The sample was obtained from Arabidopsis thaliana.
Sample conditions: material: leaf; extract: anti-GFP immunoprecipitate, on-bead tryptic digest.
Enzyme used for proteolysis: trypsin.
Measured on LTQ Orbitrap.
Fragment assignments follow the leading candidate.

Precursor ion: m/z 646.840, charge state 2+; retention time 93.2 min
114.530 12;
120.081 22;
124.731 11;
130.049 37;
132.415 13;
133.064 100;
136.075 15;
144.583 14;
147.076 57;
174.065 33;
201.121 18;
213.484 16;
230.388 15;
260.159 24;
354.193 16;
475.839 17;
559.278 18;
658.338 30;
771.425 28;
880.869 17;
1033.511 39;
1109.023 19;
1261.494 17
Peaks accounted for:
mz,ion
120.081,F immonium
130.049,y1-NH3
147.076,y1
260.159,y2
559.278,b5
658.338,b6
771.425,b7
1033.511,b9
Sequence: SEDKVVIFDLQ [almost certain, 99%]
Cleavages seen: 5 of 10
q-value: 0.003
Observed mass: 1291.665 Da
Peptide ends: one end was not made by the enzyme